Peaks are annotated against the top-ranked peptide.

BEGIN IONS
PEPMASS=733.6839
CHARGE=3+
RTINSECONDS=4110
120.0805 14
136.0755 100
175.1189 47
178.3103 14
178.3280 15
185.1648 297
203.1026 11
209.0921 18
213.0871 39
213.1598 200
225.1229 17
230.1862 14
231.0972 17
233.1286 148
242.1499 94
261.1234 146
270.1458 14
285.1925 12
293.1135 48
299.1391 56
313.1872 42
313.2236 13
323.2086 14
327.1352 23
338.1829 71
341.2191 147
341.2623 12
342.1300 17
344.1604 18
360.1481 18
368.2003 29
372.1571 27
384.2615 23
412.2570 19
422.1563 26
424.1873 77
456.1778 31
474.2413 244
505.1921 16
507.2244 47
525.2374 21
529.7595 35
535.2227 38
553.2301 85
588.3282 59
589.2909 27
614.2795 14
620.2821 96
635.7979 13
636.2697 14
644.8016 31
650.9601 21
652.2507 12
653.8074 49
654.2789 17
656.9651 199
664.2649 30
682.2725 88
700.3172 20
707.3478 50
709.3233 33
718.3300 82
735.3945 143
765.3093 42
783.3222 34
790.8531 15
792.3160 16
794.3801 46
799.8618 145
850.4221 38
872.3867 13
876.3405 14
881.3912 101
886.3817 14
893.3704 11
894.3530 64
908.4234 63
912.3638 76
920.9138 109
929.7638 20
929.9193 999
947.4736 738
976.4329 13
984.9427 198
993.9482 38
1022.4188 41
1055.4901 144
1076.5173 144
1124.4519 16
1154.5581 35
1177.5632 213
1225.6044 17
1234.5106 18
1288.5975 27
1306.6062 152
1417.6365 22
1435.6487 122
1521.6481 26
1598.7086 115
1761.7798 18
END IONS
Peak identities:
| m/z | ion |
|---|---|
| 175.1189 | y1 +R |
| 338.1829 | y2 +Y |
| 588.3282 | y4 +LH |
| 735.3945 | y5 +F |
| 368.2003 | y5++ |
| 850.4221 | y6 +D |
| 947.4736 | y7 +P |
| 474.2413 | y7++ |
| 1076.5173 | y8 +E |
| 1177.5632 | y9 +T |
| 589.2909 | y9++ |
| 1306.6062 | y10 +E |
| 653.8074 | y10++ |
| 1435.6487 | y11 +E |
| 718.3300 | y11++ |
| 1598.7086 | y12 +Y |
| 799.8618 | y12++ |
| 1761.7798 | y13 +Y |
| 881.3912 | y13++ |
| 929.9193 | y14++ +P |
| 620.2821 | y14+++ |
| 993.9482 | y15++ +Q |
| 213.1598 | b2 +VL |
| 341.2191 | b3 +Q |
| 529.7595 | y8-H2O++ |
| 1288.5975 | y10-H2O |
| 644.8016 | y10-H2O++ |
| 1417.6365 | y11-H2O |
| 709.3233 | y11-H2O++ |
| 790.8531 | y12-H2O++ |
| 872.3867 | y13-H2O++ |
| 920.9138 | y14-H2O++ |
| 984.9427 | y15-H2O++ |
| 323.2086 | b3-H2O |
| 185.1648 | a2 |
| 313.2236 | a3 |
| 203.1026 | int ET-CO |
| 213.0871 | int PD |
| 231.0972 | int ET |
| 233.1286 | int PY-CO |
| 242.1499 | int LQ |
| 261.1234 | int PY |
| 293.1135 | int YE |
| 299.1391 | int YY-CO |
| 327.1352 | int YY |
| 342.1300 | int EPD |
| 422.1563 | int YEE |
| 424.1873 | int PYY |
| 456.1778 | int YYE |
| 553.2301 | int PYYE |
| 682.2725 | int PYYEE |
| 783.3222 | int PYYEET |
| 120.0805 | F immonium |
| 136.0755 | Y immonium |
Proposed peptides:
1. VLQPYYEETEPDFLHYR, probability 99%
Monoisotopic mass: 2198.0320 Da; Cleavages seen: 14 of 16; Measured neutral mass: 2198.030 Da

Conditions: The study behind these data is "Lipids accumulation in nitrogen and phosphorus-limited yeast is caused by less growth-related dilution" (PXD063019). The study covers Yarrowia lipolytica and Rhodotorula toruloides. Sample conditions: strain: IFO0880; material: cells; method: label-free data-dependent acquisition, Orbitrap Fusion Lumos. Digestion: trypsin. Fragmented using HCD.